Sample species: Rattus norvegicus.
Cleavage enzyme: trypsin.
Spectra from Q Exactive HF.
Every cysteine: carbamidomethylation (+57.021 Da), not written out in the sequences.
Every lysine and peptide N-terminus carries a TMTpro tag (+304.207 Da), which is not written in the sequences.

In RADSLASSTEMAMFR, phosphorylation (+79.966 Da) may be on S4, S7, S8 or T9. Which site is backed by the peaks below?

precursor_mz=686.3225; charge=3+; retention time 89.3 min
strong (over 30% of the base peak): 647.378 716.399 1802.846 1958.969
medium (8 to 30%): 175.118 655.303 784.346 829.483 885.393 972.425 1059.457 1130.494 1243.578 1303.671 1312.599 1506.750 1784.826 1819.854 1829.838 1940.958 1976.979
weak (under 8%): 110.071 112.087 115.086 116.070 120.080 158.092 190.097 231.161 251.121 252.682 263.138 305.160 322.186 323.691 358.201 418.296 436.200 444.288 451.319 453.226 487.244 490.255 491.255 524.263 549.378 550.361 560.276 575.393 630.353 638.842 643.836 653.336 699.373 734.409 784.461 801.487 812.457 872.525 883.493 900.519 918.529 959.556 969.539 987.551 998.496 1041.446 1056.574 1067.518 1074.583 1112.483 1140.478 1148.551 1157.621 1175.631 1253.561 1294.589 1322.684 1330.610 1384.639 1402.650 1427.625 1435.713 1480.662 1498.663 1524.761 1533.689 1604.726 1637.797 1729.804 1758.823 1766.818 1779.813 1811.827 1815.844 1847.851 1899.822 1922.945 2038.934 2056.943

The site that agrees with y9 at 1059.457, y10 at 1130.494 and y11 at 1243.578 is S4 and not S7. A fit to y8 at 972.425, y9 at 1059.457 and y10 at 1130.494 is obtained with S4 and not with S8. Placement on S4 fits y8 at 972.425, y9 at 1059.457 and y10 at 1130.494; placement on T9 does not. The site is S4, that is, RADS[Phospho]LASSTEMAMFR.

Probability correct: 0.99
Fragment ions: 647.378 is b3, 716.399 is b4-H3PO4, 1059.457 is y9, 1312.599 is y12-H3PO4, 1130.494 is y10, 829.483 is b5-H3PO4, 655.303 is y5, 972.425 is y8, 1243.578 is y11, 175.118 is y1, 885.393 is y7, 784.346 is y6, 1506.750 is b12-H3PO4, 1435.713 is b11-H3PO4, 120.080 is imm F, 524.263 is y4, 2056.943 is p, 900.519 is b6-H3PO4, 305.160 is y2-NH3, 1402.650 is b10, 1498.663 is y14-H3PO4, 322.186 is y2, 998.496 is b6, 987.551 is b7-H3PO4, 453.226 is y3, 1175.631 is b9-H3PO4, 436.200 is y3-NH3, 158.092 is y1-NH3, 1074.583 is b8-H3PO4, 1041.446 is y9-H2O, 1427.625 is y13-H3PO4, 231.161 is b1++, 1384.639 is b10-H2O, 1533.689 is b11, 1637.797 is b13-H3PO4, 1112.483 is y10-H2O, 1604.726 is b12, 1067.518 is b7-H2O, 112.087 is imm R-NH3, 630.353 is b3-NH3